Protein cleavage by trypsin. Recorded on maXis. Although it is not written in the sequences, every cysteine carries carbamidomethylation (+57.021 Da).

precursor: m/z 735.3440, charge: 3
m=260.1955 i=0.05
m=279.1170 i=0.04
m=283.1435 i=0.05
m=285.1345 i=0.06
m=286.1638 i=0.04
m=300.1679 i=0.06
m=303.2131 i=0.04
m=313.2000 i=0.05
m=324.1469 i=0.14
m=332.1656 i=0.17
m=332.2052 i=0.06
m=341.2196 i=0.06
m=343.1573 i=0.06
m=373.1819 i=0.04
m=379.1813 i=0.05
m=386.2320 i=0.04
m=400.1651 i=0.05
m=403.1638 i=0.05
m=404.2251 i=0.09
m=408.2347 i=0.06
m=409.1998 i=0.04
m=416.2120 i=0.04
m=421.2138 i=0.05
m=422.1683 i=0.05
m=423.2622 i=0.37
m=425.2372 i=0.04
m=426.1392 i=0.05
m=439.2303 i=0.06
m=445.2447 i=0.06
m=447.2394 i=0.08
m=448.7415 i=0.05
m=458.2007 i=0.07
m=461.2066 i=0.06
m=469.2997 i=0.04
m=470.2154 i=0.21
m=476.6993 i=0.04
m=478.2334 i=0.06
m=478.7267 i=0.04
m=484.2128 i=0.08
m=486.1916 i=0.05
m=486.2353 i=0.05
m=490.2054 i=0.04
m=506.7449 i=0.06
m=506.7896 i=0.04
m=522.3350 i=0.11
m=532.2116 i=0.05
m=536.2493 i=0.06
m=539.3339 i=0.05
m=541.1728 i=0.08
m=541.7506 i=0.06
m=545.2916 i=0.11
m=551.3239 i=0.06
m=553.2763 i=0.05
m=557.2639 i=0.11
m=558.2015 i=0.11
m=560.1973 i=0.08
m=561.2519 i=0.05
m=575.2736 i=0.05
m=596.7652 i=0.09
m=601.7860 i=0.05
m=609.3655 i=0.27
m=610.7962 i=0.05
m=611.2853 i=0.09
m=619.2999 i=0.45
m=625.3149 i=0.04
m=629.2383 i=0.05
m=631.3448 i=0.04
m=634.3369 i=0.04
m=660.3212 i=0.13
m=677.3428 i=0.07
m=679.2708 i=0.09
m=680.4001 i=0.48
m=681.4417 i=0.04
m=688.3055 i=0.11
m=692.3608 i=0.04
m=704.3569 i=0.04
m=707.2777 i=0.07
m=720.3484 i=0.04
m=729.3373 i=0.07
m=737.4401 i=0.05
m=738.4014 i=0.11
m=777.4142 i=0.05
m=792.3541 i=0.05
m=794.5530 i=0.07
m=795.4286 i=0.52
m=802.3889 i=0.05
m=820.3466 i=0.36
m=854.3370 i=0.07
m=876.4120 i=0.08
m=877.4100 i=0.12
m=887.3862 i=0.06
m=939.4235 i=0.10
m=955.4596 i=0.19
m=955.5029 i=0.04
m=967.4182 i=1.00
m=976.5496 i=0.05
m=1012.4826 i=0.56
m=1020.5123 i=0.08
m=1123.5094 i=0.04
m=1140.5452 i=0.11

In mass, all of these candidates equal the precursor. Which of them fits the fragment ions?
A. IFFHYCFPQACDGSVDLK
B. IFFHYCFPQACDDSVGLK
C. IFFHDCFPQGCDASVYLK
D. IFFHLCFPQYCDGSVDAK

IFFHDCFPQGCDASVYLK, option C.

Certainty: 0.99
Peak identities:
mz,ion
260.1955,y2
283.1435,internal PQG
285.1345,internal FH
400.1651,internal FHD
408.2347,b3
421.2138,internal ASVY
423.2622,y3
478.2334,y8^2
484.2128,b7^2
506.7449,y9^2
522.3350,y4
545.2916,b4
558.2015,internal PQGCD
560.1973,internal FHDC
596.7652,b9^2
609.3655,y5
619.2999,y11^2
629.2383,internal PQGCDA
660.3212,b5
680.4001,y6
729.3373,precursor-H2O^3
777.4142,y7-H2O
792.3541,a6
795.4286,y7
820.3466,b6
939.4235,a7
955.4596,y8
967.4182,b7
1012.4826,y9
1123.5094,y10-NH3
1140.5452,y10